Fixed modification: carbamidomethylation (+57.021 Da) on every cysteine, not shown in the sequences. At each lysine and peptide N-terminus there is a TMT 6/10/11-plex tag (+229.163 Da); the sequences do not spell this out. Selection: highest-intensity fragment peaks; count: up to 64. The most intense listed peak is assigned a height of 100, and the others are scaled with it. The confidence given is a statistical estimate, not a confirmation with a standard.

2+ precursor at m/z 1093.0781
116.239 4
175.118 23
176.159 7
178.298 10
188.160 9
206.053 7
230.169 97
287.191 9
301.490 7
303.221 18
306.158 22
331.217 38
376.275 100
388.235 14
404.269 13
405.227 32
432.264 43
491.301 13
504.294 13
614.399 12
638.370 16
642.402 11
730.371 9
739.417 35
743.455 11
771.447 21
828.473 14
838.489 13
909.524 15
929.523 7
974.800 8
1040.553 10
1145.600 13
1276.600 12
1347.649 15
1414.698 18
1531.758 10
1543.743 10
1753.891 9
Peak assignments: 230.17 [cleaved tag]; 303.22 [a1]; 331.22 [b1]; 376.28 [y1]; 404.27 [a2]; 432.26 [b2]; 491.30 [y2]; 638.37 [y3]; 642.40 [b4]; 739.42 [y4]; 771.45 [b5]; 828.47 [b6]; 838.49 [y5]; 909.52 [y6]; 929.52 [b7]; 1040.55 [y7]; 1145.60 [b9]; 1347.65 [b11]; 1414.70 [y11]; 1543.74 [y12]; 1753.89 [y14]
Peptide: TTPLEGTSEMAVTFDK (99%)
Modified residues: only the fixed ones
Calculated mass: 2184.1390 Da
Explained intensity: 71%
Backbone bonds with an ion: 13 of 15
Observed mass: 2184.142 Da

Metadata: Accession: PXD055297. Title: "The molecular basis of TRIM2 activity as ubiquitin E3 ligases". Organisms in this study: Homo sapiens and Mus musculus. Lysis, reduction/alkylation, SP3 trypsin digestion, TMT isobaric labelling, pooling, offline high pH reversed-phase fractionation; nanoLC C18 with DDA on Orbitrap Fusion Lumos, positive mode. Conditions of this sample: method: TMT isobaric labelling, high pH reversed-phase fractionation, nanoLC-MS/MS DDA; fraction: fraction 11. The peptides result from digestion with trypsin. Dissociation method: HCD.